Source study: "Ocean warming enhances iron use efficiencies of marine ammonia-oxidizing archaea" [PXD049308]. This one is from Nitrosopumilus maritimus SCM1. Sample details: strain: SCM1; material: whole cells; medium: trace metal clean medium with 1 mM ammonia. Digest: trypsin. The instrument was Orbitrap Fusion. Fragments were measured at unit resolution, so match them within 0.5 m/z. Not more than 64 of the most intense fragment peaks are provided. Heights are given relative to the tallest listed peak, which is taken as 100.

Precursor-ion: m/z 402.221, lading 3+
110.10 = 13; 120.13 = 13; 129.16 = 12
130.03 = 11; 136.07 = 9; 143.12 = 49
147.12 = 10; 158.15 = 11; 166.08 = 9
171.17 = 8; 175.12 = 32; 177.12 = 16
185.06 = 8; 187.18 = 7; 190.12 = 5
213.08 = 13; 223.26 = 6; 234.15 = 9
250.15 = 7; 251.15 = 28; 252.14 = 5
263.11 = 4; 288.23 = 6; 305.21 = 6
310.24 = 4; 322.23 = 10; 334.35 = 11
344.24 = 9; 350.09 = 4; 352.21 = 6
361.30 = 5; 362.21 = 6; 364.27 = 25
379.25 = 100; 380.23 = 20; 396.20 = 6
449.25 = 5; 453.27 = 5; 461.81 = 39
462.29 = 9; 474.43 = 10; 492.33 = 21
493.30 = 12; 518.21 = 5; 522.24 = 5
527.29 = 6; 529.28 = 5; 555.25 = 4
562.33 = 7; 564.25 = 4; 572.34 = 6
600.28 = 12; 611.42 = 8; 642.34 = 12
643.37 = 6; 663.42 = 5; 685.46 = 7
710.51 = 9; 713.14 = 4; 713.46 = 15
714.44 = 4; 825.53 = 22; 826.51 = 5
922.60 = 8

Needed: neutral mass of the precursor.
By the relation M = (m/z − 1.00728) × 3, M is 1203.641 Da.

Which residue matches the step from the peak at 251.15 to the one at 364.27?
Observed difference: 113.12. Matching residue: leucine or isoleucine (L/I). Residue mass: 113.08.

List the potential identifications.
{"IHLYDALGFR": "99%"}

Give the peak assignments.
y1 175.12, y2 322.23, y3 379.25, y3²⁺ 190.12, y4 492.33, b2 251.15, b3 364.27, b4 527.29, b5 642.34, b6 713.46, y1-NH3 158.15, y2-NH3 305.21, y3-H2O 361.30, y3-NH3 362.21, a2 223.26, Imm-H 110.10, Imm-F 120.13, Imm-Y 136.07, y3 13C 380.23, b5 13C 643.37, b6 13C 714.44

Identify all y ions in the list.
y1, y2, y3 and y4.

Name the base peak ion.
mz=379.25; ion=y3; description=the last 3 residues (GFR), charge 1+

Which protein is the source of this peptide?
Nitrilase/cyanide hydratase and apolipoprotein N-acyltransferase (Nmar_1633, A9A651), residues 115 to 124.